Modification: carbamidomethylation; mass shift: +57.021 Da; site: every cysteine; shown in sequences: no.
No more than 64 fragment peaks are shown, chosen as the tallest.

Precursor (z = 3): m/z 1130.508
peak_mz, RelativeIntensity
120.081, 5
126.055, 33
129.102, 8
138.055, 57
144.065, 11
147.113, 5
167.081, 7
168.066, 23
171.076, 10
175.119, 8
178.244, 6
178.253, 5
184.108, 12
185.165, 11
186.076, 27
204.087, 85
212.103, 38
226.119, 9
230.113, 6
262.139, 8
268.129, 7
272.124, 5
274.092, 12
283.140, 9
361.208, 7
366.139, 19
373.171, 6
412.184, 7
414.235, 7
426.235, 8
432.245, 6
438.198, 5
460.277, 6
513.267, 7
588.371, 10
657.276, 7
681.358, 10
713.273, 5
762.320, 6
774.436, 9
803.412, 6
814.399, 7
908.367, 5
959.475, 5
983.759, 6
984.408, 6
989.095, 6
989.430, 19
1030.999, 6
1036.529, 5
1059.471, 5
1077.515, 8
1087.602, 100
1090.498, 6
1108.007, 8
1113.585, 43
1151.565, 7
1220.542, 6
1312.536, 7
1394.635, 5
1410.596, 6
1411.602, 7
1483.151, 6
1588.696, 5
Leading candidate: LVPN[+0.9840]PGQEDADRDGVGDVCQDDFDADKVVDK (0.45); alternatively LVPNPGQEDADRDGVGDVCQDDFDADKVVDK via the M+1 peak (0.15); alternatively LVPNPGQEDADRDGVGDVCQ[+0.9840]DDFDADKVVDK (0.10); alternatively LVPNPGQ[+0.9840]EDADRDGVGDVCQDDFDADKVVDK (0.05)
Interpreted peaks (best match):
120.081,F immonium
129.102,y1-H2O
147.113,y1
185.165,a2
262.139,y2
361.208,y3
460.277,y4
588.371,y5
774.436,y7
989.430,b19-H2O(2+)
1036.529,y9
1151.565,y10
1394.635,y12
1483.151,y27(2+)

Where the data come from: In terms of species, the sample is from Homo sapiens. Protein digestion was performed with trypsin. Mass spectrometer Orbitrap Fusion Lumos, fragmentation HCD.